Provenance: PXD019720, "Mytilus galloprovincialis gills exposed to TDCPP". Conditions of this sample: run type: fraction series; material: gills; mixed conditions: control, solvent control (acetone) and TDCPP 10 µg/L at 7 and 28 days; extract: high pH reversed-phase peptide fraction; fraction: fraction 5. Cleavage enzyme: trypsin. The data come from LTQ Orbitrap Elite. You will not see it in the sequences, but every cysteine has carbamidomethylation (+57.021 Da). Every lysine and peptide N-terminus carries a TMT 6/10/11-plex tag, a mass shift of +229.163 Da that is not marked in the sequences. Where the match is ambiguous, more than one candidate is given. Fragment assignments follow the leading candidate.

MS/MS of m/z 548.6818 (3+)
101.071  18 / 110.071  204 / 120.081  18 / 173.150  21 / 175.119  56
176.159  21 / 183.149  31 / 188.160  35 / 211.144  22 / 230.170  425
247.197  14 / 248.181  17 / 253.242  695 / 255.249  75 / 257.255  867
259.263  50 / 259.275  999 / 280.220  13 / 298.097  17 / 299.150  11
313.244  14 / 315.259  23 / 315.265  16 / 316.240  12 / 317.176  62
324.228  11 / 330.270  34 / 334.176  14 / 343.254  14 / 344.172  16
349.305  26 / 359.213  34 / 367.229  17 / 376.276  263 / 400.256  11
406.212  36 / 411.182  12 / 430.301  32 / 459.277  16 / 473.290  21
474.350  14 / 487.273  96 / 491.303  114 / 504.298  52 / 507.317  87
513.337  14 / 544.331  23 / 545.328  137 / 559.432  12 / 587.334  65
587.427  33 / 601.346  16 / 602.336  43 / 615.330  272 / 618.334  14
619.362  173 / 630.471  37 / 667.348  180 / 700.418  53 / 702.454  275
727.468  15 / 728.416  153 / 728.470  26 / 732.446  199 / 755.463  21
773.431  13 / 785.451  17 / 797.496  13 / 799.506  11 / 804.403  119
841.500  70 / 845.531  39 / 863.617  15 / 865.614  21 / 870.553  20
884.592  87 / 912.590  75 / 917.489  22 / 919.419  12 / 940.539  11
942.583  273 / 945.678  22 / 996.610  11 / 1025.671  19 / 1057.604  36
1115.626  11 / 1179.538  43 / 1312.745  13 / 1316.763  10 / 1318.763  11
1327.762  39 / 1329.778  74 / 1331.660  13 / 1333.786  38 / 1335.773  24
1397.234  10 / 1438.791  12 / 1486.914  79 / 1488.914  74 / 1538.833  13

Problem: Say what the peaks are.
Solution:
m/z 101.07: immonium Q
m/z 230.17: intact tag
m/z 324.23: int. PIL
m/z 376.28: y1
m/z 400.26: b3++
m/z 473.29: y2-H2O
m/z 491.30: y2
m/z 513.34: b5++
m/z 559.43: a1
m/z 587.43: b1
m/z 601.35: y3-H2O
m/z 602.34: y3-NH3
m/z 619.36: y3
m/z 702.45: b2
m/z 732.45: y4
m/z 799.51: b3
m/z 845.53: y5
m/z 884.59: a4
m/z 912.59: b4
m/z 942.58: y6
m/z 1025.67: b5
m/z 1057.60: y7

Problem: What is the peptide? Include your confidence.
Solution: KDPILQDK
Confidence: confident, 99%